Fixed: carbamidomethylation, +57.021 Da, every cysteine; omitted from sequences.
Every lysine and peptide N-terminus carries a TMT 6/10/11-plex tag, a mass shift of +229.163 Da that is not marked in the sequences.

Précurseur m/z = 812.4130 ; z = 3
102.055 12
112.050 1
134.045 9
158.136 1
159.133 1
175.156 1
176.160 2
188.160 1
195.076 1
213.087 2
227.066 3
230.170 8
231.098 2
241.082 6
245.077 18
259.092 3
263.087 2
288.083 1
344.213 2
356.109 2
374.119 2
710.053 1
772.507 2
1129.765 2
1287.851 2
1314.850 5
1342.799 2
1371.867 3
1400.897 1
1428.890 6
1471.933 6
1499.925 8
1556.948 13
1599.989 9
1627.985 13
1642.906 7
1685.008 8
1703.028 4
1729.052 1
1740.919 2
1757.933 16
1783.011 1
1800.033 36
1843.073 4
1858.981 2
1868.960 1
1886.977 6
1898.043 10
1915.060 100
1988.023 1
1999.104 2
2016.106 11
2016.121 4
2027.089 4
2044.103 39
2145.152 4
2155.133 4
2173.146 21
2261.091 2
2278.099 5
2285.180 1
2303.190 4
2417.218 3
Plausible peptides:
1. NAKKGQGGAGAGDDEEED (confident)
Modified residues: only the fixed ones
Elemental formula: C91[13C]12H166N25[15N]3O39
Calculated mass: 2434.2181 Da
Matched intensity: 82%
Bonds covered: 15 of 17
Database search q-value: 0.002
Protein match: Small ribosomal subunit protein uS4 (RPS9, P46781)
Location: 177-194
Protein's organism: Homo sapiens
Order not fixed by the main ion series: A2-K3, G5-Q6
Fragment ions: immonium E = 102.055, y1+ = 134.045, intact tag = 230.170, internal EE-CO = 231.098, internal EE-H2O = 241.082, y2-H2O+ = 245.077, internal EE = 259.092, y2+ = 263.087, internal GDD = 288.083, b1+ = 344.213, y3-H2O+ = 374.119, b3+ = 772.507, b4+ = 1129.765, b6+ = 1314.850, b7+ = 1371.867, a8+ = 1400.897, b8+ = 1428.890, a9+ = 1471.933, b9+ = 1499.925, b10+ = 1556.948, a11+ = 1599.989, b11+ = 1627.985, b12+ = 1685.008, b13-NH3+ = 1783.011, b13+ = 1800.033, b14-NH3+ = 1898.043, b14+ = 1915.060, a15+ = 2016.106, b15-NH3+ = 2027.089, b15+ = 2044.103, a16+ = 2145.152, b16-H2O+ = 2155.133, b16+ = 2173.146, b17-NH3+ = 2285.180

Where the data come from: Sample species: Homo sapiens. The sample was digested using trypsin. Instrument | Q Exactive HF-X. Multiply charged fragments may be listed at their singly charged m/z, since the data were charge-deconvoluted.